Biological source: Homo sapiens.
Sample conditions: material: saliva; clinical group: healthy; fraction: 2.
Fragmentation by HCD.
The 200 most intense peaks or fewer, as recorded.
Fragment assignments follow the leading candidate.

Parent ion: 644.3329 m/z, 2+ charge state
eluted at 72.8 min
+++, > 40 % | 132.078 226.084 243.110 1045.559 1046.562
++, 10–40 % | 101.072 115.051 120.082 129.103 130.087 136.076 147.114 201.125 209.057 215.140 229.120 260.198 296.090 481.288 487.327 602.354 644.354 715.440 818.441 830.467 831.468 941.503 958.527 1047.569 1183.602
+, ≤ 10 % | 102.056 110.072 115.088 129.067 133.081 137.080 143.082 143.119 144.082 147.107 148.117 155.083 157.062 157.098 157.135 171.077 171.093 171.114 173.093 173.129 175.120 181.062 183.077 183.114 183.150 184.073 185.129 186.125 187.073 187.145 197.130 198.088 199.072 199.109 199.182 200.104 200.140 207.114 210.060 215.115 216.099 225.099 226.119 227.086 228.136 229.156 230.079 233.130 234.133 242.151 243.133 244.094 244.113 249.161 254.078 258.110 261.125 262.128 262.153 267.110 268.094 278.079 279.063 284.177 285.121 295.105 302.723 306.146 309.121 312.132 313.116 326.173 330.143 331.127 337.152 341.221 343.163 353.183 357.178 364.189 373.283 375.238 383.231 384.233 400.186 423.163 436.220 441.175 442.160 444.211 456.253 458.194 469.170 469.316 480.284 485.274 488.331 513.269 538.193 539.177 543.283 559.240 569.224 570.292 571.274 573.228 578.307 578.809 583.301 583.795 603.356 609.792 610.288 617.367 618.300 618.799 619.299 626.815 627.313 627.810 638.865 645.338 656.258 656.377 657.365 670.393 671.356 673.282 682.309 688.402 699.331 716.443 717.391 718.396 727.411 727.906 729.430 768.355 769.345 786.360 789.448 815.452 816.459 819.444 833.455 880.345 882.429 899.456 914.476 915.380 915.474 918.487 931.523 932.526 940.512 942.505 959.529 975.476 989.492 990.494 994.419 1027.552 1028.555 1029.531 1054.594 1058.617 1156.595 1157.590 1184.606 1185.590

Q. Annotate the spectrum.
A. immonium Q at 101.072, y_1-H2O at 129.103, y_1-NH3 at 130.087, y_1 at 147.114, y_1 M+1 at 148.117, int QS-H2O at 198.088, int NL-CO at 200.140, int DL-CO at 201.125, a_2 at 215.115, int QS at 216.099, b_2-H2O at 225.099, b_2-NH3 at 226.084, b_2-NH3 M+1 at 227.086, int NL at 228.136, int DL at 229.120, int DN at 230.079, b_2 at 243.110, int QD at 244.094, b_2 M+1 at 244.113, y_2 at 260.198, b_3-H2O at 312.132, b_3-NH3 at 313.116, b_3 at 330.143, int SQD at 331.127, int NLI at 341.221, int LDN at 343.163, int QDL at 357.178, y_3 at 373.283, b_4-NH3 at 441.175, int SQDL at 444.211, int DLDN at 458.194, y_4-H2O at 469.316, y_4 at 487.327, y_4 M+1 at 488.331, b_5 at 573.228, y_10-H2O++ at 578.307, y_10-H2O++ M+1 at 578.809, y_5 at 602.354, y_5 M+1 at 603.356, y_6 at 715.440, y_6 M+1 at 716.443, y_7 at 830.467, y_7 M+1 at 831.468, b_8 at 915.380, y_8-H2O at 940.512, y_8-NH3 at 941.503, y_8-NH3 M+1 at 942.505, y_8 at 958.527, y_8 M+1 at 959.529, y_9-H2O at 1027.552, y_9-H2O M+1 at 1028.555, y_9 at 1045.559, y_9 M+1 at 1046.562, y_9 M+2 at 1047.569, y_10-NH3 at 1156.595, y_10-NH3 M+1 at 1157.590

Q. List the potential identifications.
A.
- NQSQDLDNLIK | 0.99

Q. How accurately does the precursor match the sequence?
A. m/z (calc) = 644.3306; error = +3.6 ppm.

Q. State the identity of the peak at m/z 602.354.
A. The signal at m/z 602.354 is annotated y_5: the last 5 residues (DNLIK), charge 1+.